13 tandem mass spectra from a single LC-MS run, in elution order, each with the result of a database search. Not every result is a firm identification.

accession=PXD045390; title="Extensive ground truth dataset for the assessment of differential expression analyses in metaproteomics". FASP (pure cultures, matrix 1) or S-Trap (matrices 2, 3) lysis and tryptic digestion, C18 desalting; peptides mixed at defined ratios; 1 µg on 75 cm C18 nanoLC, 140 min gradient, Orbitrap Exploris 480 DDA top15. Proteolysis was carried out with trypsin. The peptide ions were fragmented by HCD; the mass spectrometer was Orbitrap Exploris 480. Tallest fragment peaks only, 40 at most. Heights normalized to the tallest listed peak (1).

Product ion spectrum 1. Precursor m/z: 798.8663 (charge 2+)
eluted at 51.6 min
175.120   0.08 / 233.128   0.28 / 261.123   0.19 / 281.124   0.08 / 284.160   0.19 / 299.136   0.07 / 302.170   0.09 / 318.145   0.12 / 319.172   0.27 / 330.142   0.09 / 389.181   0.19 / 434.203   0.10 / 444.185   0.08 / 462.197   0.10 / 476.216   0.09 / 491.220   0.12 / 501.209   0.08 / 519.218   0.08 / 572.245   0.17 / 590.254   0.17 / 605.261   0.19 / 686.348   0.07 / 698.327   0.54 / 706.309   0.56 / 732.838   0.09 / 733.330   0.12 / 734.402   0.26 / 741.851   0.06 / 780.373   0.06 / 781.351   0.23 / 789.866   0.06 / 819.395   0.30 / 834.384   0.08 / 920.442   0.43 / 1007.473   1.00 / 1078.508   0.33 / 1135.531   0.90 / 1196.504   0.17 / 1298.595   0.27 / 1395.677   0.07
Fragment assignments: y1 at 175.12; y3 at 319.17; y4 at 434.20; y5 at 491.22; y6 at 605.26; y7 at 706.31; y8 at 819.40; y9 at 920.44; y10 at 1007.47; y11 at 1078.51; y12 at 1135.53; y13 at 1298.60; y14++ at 698.33; b4 at 299.14; b5 at 462.20; b6 at 519.22; b7 at 590.25; y15-H2O++ at 732.84; y15-NH3++ at 733.33; b4-H2O at 281.12; b5-H2O at 444.19; b6-H2O at 501.21; b7-H2O at 572.25; precursor-H2O++ at 789.87; PY-CO internal at 233.13; PY internal at 261.12; STI-H2O internal at 284.16; STI internal at 302.17; PYG internal at 318.15; PYGA internal at 389.18; PYGAS internal at 476.22
Matches:
#1 GGSPYGASTITNGDGSR	0.99

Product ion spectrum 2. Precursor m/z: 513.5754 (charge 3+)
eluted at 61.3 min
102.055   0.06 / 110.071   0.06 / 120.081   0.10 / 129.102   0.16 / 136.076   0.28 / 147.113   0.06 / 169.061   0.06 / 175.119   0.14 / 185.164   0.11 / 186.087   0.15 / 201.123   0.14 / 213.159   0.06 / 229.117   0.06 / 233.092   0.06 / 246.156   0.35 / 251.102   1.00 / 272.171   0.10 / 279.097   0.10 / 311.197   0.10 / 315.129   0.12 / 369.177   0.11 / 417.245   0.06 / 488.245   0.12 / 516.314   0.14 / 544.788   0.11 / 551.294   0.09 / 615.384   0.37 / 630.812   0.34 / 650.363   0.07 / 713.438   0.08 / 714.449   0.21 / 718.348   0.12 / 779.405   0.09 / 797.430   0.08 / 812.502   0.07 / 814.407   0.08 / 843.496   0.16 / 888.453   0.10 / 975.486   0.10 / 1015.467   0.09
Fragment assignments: y1 at 175.12; y2 at 246.16; y6 at 718.35; y8 at 888.45; y9 at 975.49; y9++ at 488.25; y10++ at 544.79; y12++ at 630.81; b2 at 279.10; y7-NH3 at 814.41; a2 at 251.10; LS internal at 201.12; DL internal at 229.12; Imm-Y at 136.08
Matches:
#1 DYGDLSGLNKDDAR	0.99

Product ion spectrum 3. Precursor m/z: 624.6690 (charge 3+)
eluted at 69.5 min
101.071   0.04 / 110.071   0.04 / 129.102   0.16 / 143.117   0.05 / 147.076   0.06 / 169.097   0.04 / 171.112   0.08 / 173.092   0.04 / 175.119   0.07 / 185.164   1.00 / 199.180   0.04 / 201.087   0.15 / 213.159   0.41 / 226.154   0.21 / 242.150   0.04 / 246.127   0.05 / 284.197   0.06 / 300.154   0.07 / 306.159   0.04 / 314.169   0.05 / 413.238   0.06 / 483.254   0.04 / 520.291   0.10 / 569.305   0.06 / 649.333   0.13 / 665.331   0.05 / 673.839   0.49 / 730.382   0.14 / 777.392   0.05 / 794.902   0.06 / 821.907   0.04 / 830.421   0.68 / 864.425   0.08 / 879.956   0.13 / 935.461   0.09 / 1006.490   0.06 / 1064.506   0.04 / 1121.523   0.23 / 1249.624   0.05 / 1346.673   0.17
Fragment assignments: y1 at 175.12; y2 at 306.16; y4 at 520.29; y5 at 649.33; y6 at 777.39; y7 at 864.43; y8 at 935.46; y9 at 1064.51; y10 at 1121.52; y11 at 1249.62; y12 at 1346.67; y12++ at 673.84; y13++ at 730.38; y14++ at 794.90; y15++ at 830.42; y16++ at 879.96; b2 at 213.16; b3 at 284.20; b4 at 413.24; y12-NH3++ at 665.33; y15-NH3++ at 821.91; a2 at 185.16; VA-CO internal at 143.12; VA internal at 171.11; AE-CO internal at 173.09; AE internal at 201.09; PK internal at 226.15; VAE internal at 300.15; AEL internal at 314.17; PKGEA internal at 483.25; Imm-Q at 101.07
Matches:
#1 IVAELPKGEASQETIMR	0.99

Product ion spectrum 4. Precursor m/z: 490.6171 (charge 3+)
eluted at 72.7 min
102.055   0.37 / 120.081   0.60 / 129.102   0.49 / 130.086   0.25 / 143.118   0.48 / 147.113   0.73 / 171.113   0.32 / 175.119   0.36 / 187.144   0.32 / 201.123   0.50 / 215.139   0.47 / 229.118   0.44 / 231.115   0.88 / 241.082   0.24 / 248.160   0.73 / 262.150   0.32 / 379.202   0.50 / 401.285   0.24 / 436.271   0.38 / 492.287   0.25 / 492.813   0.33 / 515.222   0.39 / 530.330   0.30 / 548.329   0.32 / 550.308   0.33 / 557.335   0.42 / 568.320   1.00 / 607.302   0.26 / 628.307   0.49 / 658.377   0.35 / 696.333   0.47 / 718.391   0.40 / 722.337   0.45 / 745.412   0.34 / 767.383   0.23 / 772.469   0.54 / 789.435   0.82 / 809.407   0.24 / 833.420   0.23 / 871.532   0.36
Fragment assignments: y1 at 147.11; y7 at 789.44; b5 at 568.32; y1-H2O at 129.10; y1-NH3 at 130.09; b3-H2O++ at 175.12; b5-H2O at 550.31; Imm-E at 102.06
Matches:
#1 RIPNSITEAVLEK	0.90
Likely co-fragmented peptide: HYDVIVSPAITEK, 3+, precursor 491.26. Ions: b4 at 515.22; b5 at 628.31; y6 at 658.38; y7 at 745.41

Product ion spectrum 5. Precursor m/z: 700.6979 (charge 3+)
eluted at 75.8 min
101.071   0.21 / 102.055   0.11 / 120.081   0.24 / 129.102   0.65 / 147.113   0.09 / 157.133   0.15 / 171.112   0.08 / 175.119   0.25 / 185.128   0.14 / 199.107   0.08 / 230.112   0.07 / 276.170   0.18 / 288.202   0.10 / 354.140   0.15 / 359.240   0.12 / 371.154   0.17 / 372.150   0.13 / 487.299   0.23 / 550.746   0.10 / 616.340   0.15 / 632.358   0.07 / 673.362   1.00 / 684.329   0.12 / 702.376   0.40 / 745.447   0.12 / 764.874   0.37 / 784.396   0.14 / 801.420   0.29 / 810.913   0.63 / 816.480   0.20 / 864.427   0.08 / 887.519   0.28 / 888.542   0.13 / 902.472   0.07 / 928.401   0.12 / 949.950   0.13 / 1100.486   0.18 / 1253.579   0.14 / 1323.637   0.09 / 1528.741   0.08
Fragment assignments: y1 at 147.11; y5 at 632.36; y6 at 745.45; y7 at 816.48; y8 at 887.52; b2 at 185.13; b10 at 1100.49; b10++ at 550.75; y1-H2O at 129.10; a2 at 157.13; Imm-E at 102.06
Matches:
#1 LADENKNDEALAALDKLEK	0.90
Likely co-fragmented peptide: FKAETGIAYRDFEPTGDTQGEQAIR, 4+, precursor 700.84. Ions: y1 at 175.12; b2 at 276.17; y2 at 288.20; y3 at 359.24; y4 at 487.30; y5 at 616.34; y6 at 673.36; y7 at 801.42; y8 at 902.47; b13 at 1528.74

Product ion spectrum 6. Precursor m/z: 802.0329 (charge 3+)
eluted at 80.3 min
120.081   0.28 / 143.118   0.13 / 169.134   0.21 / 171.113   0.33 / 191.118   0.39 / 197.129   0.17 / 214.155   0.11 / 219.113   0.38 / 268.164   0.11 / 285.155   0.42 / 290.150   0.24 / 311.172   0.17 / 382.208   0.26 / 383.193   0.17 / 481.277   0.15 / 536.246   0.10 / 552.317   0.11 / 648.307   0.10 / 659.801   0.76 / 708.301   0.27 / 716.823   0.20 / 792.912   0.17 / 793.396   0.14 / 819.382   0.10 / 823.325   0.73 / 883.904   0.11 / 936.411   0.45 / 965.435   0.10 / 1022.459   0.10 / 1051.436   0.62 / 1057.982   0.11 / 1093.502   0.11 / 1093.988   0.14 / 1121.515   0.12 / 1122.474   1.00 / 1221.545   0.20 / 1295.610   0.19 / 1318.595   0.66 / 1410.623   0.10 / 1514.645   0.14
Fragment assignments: y12 at 1295.61; y12++ at 648.31; y13 at 1410.62; y15++ at 819.38; y16++ at 883.90; y17++ at 965.44; y18++ at 1022.46; y19++ at 1057.98; y20++ at 1093.50; b2 at 219.11; b3 at 290.15; y6-H2O at 793.40; a2 at 191.12; Imm-F at 120.08
Matches:
#1 AFAANYEVQDGPDASGEMFTRK	0.90
Likely co-fragmented peptide: VANPVADLDGDEMTR, 2+, precursor 801.87. Ions: b2 at 171.11; b3 at 285.16; b4 at 382.21; b5 at 481.28; y4 at 536.25; b6 at 552.32; y6 at 708.30; y7 at 823.33; y8 at 936.41; y9 at 1051.44; y10 at 1122.47; y11 at 1221.55; y12 at 1318.60

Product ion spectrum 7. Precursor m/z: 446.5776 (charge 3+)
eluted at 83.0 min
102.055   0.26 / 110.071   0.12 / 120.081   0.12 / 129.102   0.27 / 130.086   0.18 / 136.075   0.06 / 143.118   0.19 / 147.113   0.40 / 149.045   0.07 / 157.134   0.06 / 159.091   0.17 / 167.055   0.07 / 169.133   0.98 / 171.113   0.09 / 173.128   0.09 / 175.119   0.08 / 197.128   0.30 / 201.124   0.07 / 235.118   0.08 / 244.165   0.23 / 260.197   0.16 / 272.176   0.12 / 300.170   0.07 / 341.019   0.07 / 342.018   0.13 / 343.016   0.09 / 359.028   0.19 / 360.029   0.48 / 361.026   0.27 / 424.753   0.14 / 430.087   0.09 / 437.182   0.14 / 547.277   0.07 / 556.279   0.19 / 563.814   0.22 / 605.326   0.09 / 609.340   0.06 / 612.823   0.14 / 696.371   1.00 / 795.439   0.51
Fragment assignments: y1 at 175.12; y9++ at 563.81; Imm-E at 102.06
Matches:
#1 GGPPDLEDIIRR	0.60

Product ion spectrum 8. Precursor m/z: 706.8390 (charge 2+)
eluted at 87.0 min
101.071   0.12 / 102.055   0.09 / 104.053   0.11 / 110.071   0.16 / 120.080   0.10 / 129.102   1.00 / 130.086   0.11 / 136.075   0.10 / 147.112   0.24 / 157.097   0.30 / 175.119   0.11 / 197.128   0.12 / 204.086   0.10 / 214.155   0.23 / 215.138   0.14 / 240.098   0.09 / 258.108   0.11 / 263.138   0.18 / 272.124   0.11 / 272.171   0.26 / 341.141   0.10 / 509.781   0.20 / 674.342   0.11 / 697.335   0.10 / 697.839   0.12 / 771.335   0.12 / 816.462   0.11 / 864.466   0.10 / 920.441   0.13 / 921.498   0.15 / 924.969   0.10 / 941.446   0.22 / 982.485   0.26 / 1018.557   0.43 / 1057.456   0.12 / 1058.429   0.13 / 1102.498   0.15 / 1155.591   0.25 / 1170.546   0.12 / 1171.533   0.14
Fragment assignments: y1 at 175.12; y6 at 771.34; y8 at 941.45; y10 at 1155.59; b2 at 258.11; b2-H2O at 240.10; b3-H2O at 341.14; a1 at 102.06; precursor-H2O++ at 697.84; Imm-Q at 101.07; Imm-F at 120.08; Imm-Y at 136.08
Matches:
#1 EQTLGINYGFDR	0.90

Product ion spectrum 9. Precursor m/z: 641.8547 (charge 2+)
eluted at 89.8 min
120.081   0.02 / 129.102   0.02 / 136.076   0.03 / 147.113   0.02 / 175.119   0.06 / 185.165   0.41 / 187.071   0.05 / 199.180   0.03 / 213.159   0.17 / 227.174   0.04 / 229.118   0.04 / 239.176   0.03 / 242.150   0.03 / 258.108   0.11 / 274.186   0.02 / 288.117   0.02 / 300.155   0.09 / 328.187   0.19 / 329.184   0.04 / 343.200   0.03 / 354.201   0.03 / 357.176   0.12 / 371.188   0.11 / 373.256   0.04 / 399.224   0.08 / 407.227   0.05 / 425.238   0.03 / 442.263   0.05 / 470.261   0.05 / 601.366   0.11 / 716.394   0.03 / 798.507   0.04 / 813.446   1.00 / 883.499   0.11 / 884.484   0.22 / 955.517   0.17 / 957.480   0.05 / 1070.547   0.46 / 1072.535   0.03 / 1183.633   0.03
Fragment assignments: y1 at 175.12; y2 at 274.19; y3 at 373.26; y5 at 601.37; y6 at 716.39; y7 at 813.45; y7++ at 407.23; y8 at 884.48; y9 at 955.52; y10 at 1070.55; y11 at 1183.63; b2 at 213.16; b3 at 328.19; b4 at 399.22; b5 at 470.26; a2 at 185.17; a5 at 442.26; DA internal at 187.07; LD internal at 229.12; DAA internal at 258.11; LDA internal at 300.16
Matches:
#1 VLDAAPDLDVVR	0.99

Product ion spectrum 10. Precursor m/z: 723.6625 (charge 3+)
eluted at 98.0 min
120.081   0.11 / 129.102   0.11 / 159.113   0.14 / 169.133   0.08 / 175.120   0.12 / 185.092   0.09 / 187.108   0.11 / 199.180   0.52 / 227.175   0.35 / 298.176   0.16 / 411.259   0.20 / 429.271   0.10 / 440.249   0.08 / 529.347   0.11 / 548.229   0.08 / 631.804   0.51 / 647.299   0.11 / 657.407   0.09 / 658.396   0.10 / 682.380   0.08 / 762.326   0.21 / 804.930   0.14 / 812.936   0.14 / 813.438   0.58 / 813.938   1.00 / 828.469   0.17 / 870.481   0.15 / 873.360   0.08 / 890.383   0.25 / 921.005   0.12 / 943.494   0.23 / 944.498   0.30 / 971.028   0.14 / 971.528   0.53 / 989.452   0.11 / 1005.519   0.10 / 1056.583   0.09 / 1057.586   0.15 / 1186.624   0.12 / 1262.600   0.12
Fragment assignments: y1 at 175.12; y4 at 548.23; y5 at 647.30; y6 at 762.33; y7 at 890.38; y8 at 989.45; b2 at 187.11; y7-NH3 at 873.36; a2 at 159.11; Imm-F at 120.08
Matches:
#1 VSDGPFASFNGTVQDVDEER	0.90

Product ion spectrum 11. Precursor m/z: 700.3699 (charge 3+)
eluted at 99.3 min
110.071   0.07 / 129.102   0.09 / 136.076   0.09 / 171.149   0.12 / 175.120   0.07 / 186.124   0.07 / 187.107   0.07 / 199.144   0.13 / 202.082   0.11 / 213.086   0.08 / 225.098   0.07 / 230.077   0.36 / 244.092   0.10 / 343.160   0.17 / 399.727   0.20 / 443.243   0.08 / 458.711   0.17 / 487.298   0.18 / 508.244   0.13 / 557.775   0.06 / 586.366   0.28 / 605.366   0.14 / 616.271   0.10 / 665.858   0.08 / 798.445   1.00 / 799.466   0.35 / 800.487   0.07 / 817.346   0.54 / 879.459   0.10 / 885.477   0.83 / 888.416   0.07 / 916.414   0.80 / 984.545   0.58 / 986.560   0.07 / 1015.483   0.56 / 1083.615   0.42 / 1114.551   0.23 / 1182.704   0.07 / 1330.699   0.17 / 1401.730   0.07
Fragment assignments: y1 at 175.12; y5 at 487.30; y6 at 586.37; y8 at 798.45; y8++ at 399.73; y9 at 885.48; y9++ at 443.24; y10 at 984.55; y11 at 1083.62; b2 at 225.10; b5 at 616.27; b7 at 817.35; b8 at 916.41; b8++ at 458.71; b9 at 1015.48; b9++ at 508.24; b10 at 1114.55; b10++ at 557.78; a8 at 888.42; VV-CO internal at 171.15; VS internal at 187.11; VV internal at 199.14; SN internal at 202.08; PD internal at 213.09; Imm-H at 110.07; Imm-Y at 136.08
Matches:
#1 SHYDLSNVVVVSPDVGGVVR as its M+1 isotope	0.90

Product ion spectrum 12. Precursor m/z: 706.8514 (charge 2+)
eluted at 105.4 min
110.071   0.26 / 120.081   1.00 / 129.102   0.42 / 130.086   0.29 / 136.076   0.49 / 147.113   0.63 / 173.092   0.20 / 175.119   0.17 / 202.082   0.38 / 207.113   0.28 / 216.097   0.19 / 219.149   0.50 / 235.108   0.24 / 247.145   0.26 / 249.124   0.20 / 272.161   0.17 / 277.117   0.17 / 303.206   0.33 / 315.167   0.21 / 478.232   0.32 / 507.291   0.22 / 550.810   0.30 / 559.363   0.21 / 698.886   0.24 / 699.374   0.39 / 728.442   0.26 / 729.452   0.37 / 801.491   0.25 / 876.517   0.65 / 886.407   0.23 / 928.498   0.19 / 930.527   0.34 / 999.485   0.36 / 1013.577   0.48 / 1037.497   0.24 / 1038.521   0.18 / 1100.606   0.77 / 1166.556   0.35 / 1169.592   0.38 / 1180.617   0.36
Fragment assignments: y1 at 147.11; y9 at 1037.50; y10 at 1166.56; b2 at 247.15; y1-H2O at 129.10; y1-NH3 at 130.09; a2 at 219.15; Imm-F at 120.08; Imm-Y at 136.08
Matches:
#1 VFEDYDLAELAK	0.90

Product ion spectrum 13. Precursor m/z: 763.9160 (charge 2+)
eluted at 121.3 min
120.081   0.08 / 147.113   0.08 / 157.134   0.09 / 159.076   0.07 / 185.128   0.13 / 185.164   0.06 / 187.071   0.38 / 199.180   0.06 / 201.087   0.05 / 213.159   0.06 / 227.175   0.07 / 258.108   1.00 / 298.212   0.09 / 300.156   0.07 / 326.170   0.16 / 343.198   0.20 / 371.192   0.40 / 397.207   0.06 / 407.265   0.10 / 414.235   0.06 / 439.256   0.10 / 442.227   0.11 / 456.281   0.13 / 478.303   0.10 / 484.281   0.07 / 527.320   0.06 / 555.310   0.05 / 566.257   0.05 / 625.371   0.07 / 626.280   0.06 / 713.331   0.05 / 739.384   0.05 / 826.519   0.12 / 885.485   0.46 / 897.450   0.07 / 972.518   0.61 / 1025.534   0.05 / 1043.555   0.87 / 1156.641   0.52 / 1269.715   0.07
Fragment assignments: y1 at 147.11; y3 at 407.27; y4 at 478.30; y5 at 625.37; y7 at 885.49; y8 at 972.52; y9 at 1043.56; y10 at 1156.64; y11 at 1269.72; b2 at 187.07; b3 at 258.11; b4 at 371.19; b5 at 484.28; b6 at 555.31; y9-H2O at 1025.53; a2 at 159.08; a4 at 343.20; a5 at 456.28; a6 at 527.32; AL-CO internal at 157.13; AL internal at 185.13; LL-CO internal at 199.18; EA internal at 201.09; LL internal at 227.18; ALL internal at 298.21; PYFAFL internal at 739.38; Imm-F at 120.08
Matches:
#1 GEALLASPYFAFLK	0.99